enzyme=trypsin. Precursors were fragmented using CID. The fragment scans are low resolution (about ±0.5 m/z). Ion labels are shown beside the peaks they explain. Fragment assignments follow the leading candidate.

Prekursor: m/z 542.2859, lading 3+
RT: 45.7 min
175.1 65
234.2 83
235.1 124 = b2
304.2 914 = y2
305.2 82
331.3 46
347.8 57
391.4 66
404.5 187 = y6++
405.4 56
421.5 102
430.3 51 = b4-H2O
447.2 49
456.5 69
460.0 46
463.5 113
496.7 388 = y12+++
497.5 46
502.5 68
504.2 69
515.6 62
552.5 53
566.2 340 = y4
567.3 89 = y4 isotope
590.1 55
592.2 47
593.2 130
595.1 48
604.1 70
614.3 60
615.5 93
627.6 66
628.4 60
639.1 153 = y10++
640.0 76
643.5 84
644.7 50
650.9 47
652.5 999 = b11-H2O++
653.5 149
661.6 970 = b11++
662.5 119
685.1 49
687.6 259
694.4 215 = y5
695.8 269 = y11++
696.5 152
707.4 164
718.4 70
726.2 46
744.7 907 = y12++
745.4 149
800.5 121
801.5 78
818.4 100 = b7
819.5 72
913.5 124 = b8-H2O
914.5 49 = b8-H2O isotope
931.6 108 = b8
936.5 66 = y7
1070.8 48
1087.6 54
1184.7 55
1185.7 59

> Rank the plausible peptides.
HPNVIQELKFDER, probability 0.99

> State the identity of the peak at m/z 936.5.
The annotation at m/z 936.5 is y7, which stands for the last 7 residues (ELKFDER), charge 1+.

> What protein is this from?
Metal transporter CNNM1 (Cnnm1, Q0GA42, Mus musculus), residues 640 to 652 (other genes whose proteins hold it: 1).

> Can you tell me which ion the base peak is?
The ion b11-H2O++ accounts for m/z 652.5: the first 11 residues (HPNVIQELKFD), charge 2+ after loss of water.

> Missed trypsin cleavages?
1, namely after K9.